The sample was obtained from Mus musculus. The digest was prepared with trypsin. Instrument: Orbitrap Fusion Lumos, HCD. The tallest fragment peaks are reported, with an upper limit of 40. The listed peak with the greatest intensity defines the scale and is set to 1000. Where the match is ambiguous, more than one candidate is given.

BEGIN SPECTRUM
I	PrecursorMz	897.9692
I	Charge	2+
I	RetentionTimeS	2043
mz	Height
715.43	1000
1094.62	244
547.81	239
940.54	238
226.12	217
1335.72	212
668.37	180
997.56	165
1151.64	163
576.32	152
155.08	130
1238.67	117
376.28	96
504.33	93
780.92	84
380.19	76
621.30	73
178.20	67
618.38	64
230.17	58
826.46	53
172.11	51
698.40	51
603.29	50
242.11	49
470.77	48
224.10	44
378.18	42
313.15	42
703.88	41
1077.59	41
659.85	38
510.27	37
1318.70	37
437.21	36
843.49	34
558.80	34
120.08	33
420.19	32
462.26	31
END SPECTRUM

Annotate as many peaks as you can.
376.28 = y(1) +K(+229.16) | 504.33 = y(2) +Q | 618.38 = y(3) +N | 715.43 = y(4) +P | 843.49 = y(5) +Q | 940.54 = y(6) +P | 997.56 = y(7) +G | 1094.62 = y(8) +P | 547.81 = y(8)(2+) | 1151.64 = y(9) +G | 576.32 = y(9)(2+) | 1238.67 = y(10) +S | 1335.72 = y(11) +P | 668.37 = y(11)(2+) | 703.88 = y(12)(2+) +A | 780.92 = y(14)(2+) +PG | 698.40 = y(4)-17 | 826.46 = y(5)-17 | 1077.59 = y(8)-17 | 1318.70 = y(11)-17 | 659.85 = y(11)-17(2+) | 155.08 = internal-PG | 224.10 = internal-SPG-18 | 226.12 = internal-PQ | 242.11 = internal-SPG | 313.15 = internal-SPGA | 380.19 = internal-PGPQ | 437.21 = internal-PQPN | 120.08 = F immonium | 230.17 = tag ion

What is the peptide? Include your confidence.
{"FSPGAPSGPGPQPNQK(+229.16)": 0.99}

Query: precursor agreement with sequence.
The calculated value is m/z 897.9704, and the resulting error is -1.4 ppm.

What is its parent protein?
Zyxin (Zyx, Q62523), residues 271 to 286.

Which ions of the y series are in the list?
y1, y2, y3, y4, y5, y6, y7, y8, y9, y10, y11, y12 and y14.